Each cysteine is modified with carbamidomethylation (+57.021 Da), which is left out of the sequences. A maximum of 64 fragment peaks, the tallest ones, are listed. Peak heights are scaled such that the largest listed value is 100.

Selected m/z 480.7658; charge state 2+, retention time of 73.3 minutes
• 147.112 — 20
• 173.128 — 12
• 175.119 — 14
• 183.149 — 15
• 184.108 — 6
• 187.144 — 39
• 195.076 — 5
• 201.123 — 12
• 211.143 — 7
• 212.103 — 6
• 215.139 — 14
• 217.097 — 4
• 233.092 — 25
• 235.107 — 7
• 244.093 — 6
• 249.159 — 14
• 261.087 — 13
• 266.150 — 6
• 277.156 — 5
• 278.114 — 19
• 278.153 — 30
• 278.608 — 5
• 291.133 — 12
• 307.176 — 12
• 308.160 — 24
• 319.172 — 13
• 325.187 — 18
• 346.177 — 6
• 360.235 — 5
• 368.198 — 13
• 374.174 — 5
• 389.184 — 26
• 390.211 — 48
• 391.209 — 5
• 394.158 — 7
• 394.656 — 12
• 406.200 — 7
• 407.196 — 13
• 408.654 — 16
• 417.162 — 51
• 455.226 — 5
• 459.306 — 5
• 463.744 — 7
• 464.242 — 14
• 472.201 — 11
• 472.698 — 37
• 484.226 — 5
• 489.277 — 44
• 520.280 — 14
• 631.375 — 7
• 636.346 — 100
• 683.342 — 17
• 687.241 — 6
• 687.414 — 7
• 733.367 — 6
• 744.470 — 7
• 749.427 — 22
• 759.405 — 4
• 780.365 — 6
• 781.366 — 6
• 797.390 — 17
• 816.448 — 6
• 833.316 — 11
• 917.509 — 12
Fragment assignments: 175.119 [y1 +R] | 319.172 [y3 +SG] | 390.211 [y4 +A] | 489.277 [y5 +V] | 636.346 [y6 +F] | 749.427 [y7 +L] | 212.103 [b2 +NP] | 325.187 [b3 +L] | 195.076 [b2-NH3] | 307.176 [b3-H2O] | 308.160 [b3-NH3] | 455.226 [b4-NH3] | 184.108 [a2]
Best candidate: NPLFVASGR [99%]
Explained intensity: 33%
Protein match: Adenylate cyclase (B9G79_17840, A0A1Z3NCW3)
Probably mixed in: YNYIEMK [z=2] - 147.112 [y1] | 278.114 [b2] | 278.153 [y2] | 407.196 [y3] | 520.280 [y4] | 683.342 [y5] | 797.390 [y6]

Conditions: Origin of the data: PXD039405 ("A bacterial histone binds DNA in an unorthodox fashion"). Protein cleavage by trypsin. For these spectra the fragmentation method was HCD.